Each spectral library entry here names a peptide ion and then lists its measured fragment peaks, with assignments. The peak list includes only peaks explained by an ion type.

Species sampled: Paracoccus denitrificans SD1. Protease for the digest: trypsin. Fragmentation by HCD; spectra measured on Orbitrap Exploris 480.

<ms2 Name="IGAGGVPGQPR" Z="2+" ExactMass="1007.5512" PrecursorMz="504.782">
<peak_mz>70.066 72.082 84.045 86.097 101.071 112.087 129.066 143.118 158.092 171.113 175.119 186.088 242.149 243.108 255.146 272.171 277.655 537.277 554.304 653.372 710.395 767.416 838.452 895.475</peak_mz>
<RelativeIntensity>29 25 6 75 7 3 3 3 3 32 17 7 2 11 3 3 7 3 100 6 9 25 11 26</RelativeIntensity>
<annotation>"P immonium" "V immonium" "Q-NH3 immonium" "L/I immonium" "Q immonium" "R-NH3 immonium" "GA internal" "a2" "y1-NH3" "b2" "y1" "GQ internal" "b3" "GAGG internal" "y2-NH3" "y2" "y5 2+" "y5-NH3" "y5" "y6" "y7" "y8" "y9" "y10"</annotation>
</ms2>
Estimated confidence: 0.99

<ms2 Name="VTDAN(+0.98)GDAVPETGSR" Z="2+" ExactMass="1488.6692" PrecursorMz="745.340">
<peak_mz>173.128 201.124 298.141 316.150 359.118 387.189 420.219 646.316 816.415 826.348 931.441 988.463 1103.491 1174.535 1289.553</peak_mz>
<RelativeIntensity>14 6 7 21 4 4 5 100 12 4 8 8 36 5 14</RelativeIntensity>
<annotation>"a2" "b2" "b3-H2O" "b3" "DAN(+0.98)G internal" "b4" "y4" "y6" "y8" "b9-H2O" "y9" "y10" "y11" "y12" "y13"</annotation>
</ms2>
Estimated confidence: 0.99

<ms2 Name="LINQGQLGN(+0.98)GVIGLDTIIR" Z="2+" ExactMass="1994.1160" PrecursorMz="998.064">
<peak_mz>175.119 199.180 227.175 229.118 243.109 288.203 299.171 341.219 356.191 428.187 469.277 502.335 617.362 637.333 654.355 730.443 787.470 900.552 1056.640 1171.668 1228.690 1341.781 1768.956</peak_mz>
<RelativeIntensity>27 16 7 4 28 7 4 13 5 10 6 17 11 13 12 4 43 29 39 32 100 41 4</RelativeIntensity>
<annotation>"y1" "a2" "b2" "LD internal" "NQ internal" "y2" "GQL internal" "b3" "INQ internal" "NQGQ internal" "b4" "y4" "y5" "b6-NH3" "b6" "y6" "y7" "y8" "y10" "y11" "y12" "y13" "y17"</annotation>
</ms2>
Estimated confidence: 0.99